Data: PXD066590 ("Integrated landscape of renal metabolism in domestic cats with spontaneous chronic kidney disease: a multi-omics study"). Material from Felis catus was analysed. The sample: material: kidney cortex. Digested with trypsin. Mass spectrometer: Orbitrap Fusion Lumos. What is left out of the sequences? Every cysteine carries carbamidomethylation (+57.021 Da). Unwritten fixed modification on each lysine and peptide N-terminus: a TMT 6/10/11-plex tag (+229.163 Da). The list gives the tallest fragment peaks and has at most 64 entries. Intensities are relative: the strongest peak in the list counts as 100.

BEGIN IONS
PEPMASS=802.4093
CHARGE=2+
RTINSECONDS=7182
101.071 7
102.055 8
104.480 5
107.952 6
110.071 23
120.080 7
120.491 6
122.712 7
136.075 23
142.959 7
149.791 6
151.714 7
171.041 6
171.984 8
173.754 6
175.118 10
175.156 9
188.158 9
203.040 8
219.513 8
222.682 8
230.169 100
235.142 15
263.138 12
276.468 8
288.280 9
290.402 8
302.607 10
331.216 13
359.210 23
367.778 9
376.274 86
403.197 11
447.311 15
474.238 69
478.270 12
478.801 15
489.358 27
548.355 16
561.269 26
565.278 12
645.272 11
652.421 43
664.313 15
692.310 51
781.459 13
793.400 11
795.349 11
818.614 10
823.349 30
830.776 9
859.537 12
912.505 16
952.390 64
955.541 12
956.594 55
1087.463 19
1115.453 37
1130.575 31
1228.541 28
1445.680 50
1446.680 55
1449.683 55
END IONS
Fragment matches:
- whole tag, 230.169
- y1+, 376.274
- b2+, 474.238
- b6+, 952.390
- b4+, 692.310
- y3+, 652.421
- b7+, 1115.453
- y7+, 1130.575
- b5+, 823.349
- b8+, 1228.541
- y2+, 489.358
- b3+, 561.269
- Imm-Y, 136.075
- b1+, 359.210
- a7+, 1087.463
- y5+, 912.505
- a4+, 664.313
- a1+, 331.216
- y4+, 781.459
- a5+, 795.349
- precursor-H2O++, 793.400
- Imm-E, 102.055
Peptide call: EDSMMEYLK
Probability: 0.99
Modified residues: only the fixed ones | Chemical formula: C64[13C]8H116N12[15N]2O22S2 | Calculated mass: 1602.8039 Da | Explained intensity: 56% | Source protein: FERM domain-containing protein (RDX, A0ABI7XKC6) | Measured neutral mass: 1602.804 Da | Order not shown by the fragments: none